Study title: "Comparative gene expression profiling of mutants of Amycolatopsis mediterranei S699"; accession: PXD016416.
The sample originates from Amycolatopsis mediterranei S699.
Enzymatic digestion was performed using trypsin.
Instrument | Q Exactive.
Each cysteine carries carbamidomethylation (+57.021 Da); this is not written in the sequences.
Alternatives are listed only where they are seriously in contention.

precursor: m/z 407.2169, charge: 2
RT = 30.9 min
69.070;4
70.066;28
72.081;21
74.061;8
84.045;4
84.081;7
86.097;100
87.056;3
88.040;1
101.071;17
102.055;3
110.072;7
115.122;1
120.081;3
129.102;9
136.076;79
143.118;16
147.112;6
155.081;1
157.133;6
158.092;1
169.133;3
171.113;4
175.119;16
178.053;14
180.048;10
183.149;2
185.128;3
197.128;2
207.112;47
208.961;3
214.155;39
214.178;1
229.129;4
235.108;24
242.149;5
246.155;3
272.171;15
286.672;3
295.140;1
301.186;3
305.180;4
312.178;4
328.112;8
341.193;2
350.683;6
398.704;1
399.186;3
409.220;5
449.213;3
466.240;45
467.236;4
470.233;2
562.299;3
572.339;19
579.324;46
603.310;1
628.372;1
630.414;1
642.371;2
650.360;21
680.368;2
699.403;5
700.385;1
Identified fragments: L/I immonium at 86.097, Y immonium at 136.076, internal-IG-CO at 143.118, internal-AI-CO at 157.133, y1-NH3 at 158.092, internal-IG at 171.113, y1 at 175.119, internal-AI at 185.128, a2 at 207.112, y2-NH3 at 229.129, b2 at 235.108, internal-AIG at 242.149, y2 at 246.155, prec-NH3++ at 398.704, y3 at 409.220, y4-NH3 at 449.213, y4 at 466.240, y5-NH3 at 562.299, y5 at 579.324, y6 at 650.360
Proposed sequence: YAIGYAR
Match confidence: very high
Competing matches: none
Molecular formula: C38H56N10O10
Error: +1.4 ppm
Share of listed intensity explained: 60%
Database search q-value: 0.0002
Protein match: Gamma-glutamyltransferase (RAM_00535, A0A9R0NQ80)
Species: Amycolatopsis mediterranei
Neutral mass: 812.419 Da